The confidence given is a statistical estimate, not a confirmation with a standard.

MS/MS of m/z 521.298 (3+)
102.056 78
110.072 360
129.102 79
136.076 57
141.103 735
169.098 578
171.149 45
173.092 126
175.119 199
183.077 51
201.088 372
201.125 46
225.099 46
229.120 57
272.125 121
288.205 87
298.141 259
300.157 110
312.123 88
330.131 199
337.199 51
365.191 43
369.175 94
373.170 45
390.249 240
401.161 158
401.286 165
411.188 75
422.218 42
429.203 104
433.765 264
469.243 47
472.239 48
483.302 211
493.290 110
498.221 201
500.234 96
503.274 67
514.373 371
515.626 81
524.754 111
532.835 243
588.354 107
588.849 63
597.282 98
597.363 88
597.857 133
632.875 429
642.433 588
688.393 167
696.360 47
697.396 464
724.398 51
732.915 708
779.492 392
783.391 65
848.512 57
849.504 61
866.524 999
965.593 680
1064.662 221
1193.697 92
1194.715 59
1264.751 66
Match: PAEAEVVSHQLLLR (99%)
Theoretical neutral mass: 1560.8624 Da
Explained intensity: 87%
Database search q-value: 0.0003
Neutral mass: 1560.872 Da
Residues whose order the peaks leave open: none
Fragment matches:
102.056,E immonium
110.072,H immonium
141.103,a2
169.098,b2
173.092,int(AE-CO)
175.119,y1
183.077,int(AE-H2O)
201.088,int(AE)
201.125,int(EV-CO)
225.099,int(SH)
229.120,int(EV)
272.125,int(AEA)
288.205,y2
298.141,b3
300.157,int(AEV)
330.131,int(EAE)
369.175,b4
390.249,y6 2+
401.286,y3
433.765,y7 2+
483.302,y8 2+
498.221,b5
514.373,y4
515.626,parent-NH3 3+
524.754,b10 2+
532.835,y9 2+
588.354,y10-H2O 2+
632.875,y11 2+
642.433,y5
688.393,y12-H2O 2+
696.360,b7
697.396,y12 2+
724.398,y13-NH3 2+
732.915,y13 2+
779.492,y6
783.391,b8
848.512,y7-H2O
849.504,y7-NH3
866.524,y7
965.593,y8
1064.662,y9
1193.697,y10
1264.751,y11

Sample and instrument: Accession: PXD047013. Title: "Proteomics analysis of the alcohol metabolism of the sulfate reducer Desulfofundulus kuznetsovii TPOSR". Species sampled: Desulfofundulus sp. TPOSR. The proteins underwent trypsin digestion. Run on Orbitrap Exploris 480, fragmented with HCD.